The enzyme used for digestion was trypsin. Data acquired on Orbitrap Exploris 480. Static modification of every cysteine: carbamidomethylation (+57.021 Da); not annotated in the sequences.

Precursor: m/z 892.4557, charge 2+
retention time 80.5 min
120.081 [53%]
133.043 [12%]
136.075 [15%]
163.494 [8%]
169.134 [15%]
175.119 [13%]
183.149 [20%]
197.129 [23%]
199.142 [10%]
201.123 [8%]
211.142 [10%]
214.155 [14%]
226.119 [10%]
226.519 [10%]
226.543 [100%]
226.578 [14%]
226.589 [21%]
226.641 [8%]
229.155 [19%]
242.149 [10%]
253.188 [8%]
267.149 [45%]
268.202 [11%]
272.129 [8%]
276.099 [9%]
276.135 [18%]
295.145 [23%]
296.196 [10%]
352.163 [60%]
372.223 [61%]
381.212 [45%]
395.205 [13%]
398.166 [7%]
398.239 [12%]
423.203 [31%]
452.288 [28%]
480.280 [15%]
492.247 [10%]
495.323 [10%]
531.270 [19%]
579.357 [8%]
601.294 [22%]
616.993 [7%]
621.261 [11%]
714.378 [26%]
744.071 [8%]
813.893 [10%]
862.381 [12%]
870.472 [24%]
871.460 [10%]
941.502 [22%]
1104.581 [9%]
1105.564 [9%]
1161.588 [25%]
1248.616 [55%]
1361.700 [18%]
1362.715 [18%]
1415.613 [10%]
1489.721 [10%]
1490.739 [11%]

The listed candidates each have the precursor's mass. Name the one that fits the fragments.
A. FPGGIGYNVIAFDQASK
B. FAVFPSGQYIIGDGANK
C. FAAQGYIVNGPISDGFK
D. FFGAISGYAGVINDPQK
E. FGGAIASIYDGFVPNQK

Pick D, FFGAISGYAGVINDPQK. The number of matched b and y ions is 0 for A, 0 for B, 1 for C, 12 for D and 0 for E.

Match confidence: 99%
Identified fragments: 372.223 y3 +PQK | 601.294 y5 +ND | 714.378 y6 +I | 870.472 y8 +GV | 941.502 y9 +A | 1104.581 y10 +Y | 1161.588 y11 +G | 1248.616 y12 +S | 1361.700 y13 +I | 295.145 b2 +FF | 352.163 b3 +G | 423.203 b4 +A | 267.149 a2 | 395.205 a4 | 201.123 internal IS | 226.119 internal PQ | 242.149 internal GAI | 276.135 internal FGA | 120.081 Imm-F | 136.075 Imm-Y | 1362.715 y13 iso1